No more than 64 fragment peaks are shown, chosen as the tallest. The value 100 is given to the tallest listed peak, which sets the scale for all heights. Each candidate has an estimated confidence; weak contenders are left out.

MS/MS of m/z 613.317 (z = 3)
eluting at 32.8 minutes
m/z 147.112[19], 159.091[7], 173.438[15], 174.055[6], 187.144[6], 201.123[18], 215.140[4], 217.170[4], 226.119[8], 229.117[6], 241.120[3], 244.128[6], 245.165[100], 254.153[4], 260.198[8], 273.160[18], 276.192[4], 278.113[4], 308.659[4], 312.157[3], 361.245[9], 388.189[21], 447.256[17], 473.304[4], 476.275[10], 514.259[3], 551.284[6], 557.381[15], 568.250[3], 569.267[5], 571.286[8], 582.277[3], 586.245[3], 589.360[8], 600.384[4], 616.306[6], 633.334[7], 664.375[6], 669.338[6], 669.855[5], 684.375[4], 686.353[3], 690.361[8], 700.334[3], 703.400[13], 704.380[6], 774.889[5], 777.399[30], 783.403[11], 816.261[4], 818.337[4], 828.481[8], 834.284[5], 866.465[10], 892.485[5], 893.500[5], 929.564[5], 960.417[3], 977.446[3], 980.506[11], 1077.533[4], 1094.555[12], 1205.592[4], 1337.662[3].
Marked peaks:
147.112 → y1
187.144 → internal TI-28
201.123 → internal DI-28
215.140 → internal TI
229.117 → internal DI
244.128 → internal DK
245.165 → a2
260.198 → y2
273.160 → b2
278.113 → internal NY
361.245 → y3
388.189 → b3
476.275 → y4
589.360 → y5
616.306 → b5
669.338 → y11^2
703.400 → y6
774.889 → y13-17^2
783.403 → y13^2
866.465 → y7
980.506 → y8
1077.533 → y9-17
1094.555 → y9
1337.662 → y11
Putative peptide: [Delta:H(2)C(2)]-FVDIDKNNYNIDTIK (highly likely, 85%); none of these (less likely, 15%)
Mods: an acetaldehyde adduct on the N-terminus
Calculated mass: 1836.9258 Da
Intensity explained: 56%
Backbone bonds with an ion: 13 of 14
Residues the ladder does not order: F1-V2

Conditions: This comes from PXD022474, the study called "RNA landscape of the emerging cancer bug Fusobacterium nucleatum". Sample source (organism): Fusobacterium nucleatum subsp. nucleatum ATCC 23726. Recorded for this sample: strain: ATCC 23726. Proteolytic enzyme: trypsin. The spectra come from Orbitrap Fusion, and fragmentation was by HCD.